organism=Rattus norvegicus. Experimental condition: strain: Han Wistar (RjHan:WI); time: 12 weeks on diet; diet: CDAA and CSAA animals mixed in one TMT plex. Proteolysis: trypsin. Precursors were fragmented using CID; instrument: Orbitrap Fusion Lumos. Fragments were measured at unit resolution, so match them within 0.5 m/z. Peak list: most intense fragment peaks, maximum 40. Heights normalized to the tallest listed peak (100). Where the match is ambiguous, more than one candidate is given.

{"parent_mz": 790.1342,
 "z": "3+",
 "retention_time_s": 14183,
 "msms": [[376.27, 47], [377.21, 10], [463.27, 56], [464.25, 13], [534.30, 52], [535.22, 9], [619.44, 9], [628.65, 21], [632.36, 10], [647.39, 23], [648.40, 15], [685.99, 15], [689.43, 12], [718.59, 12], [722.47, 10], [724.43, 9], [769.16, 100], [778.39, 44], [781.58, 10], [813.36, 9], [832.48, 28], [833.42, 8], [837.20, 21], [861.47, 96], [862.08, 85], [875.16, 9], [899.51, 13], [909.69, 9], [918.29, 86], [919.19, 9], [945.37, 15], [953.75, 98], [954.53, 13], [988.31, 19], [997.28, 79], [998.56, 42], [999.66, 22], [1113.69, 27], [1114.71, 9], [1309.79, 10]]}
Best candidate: (tmt)-VFGVGPLVDPVNINALASK(tmt)
Confidence: secure, 99%
Theoretical neutral mass: 2367.3932 Da; Share of listed intensity explained: 77%; Cleavages seen: 11 of 18; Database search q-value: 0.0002; Observed mass: 2367.381 Da; Termini: one end was not made by the enzyme
Peaks accounted for: y1 376.27, y1 isotope 377.21, y2 463.27, y2 isotope 464.25, y3 534.30, y3 isotope 535.22, y10-H2O^2 619.44, y10^2 628.65, b4 632.36, y4 647.39, y11^2 685.99, b5 689.43, b13^2 769.16, y6 832.48, y6 isotope 833.42, b15^2 861.47, b7 899.51, b16^2 or y16^2 918.29, b17^2 953.75, b18-H2O^2 988.31, b18^2 997.28, b8 998.56, b8 isotope 999.66, b9 1113.69, b9 isotope 1114.71, b11 1309.79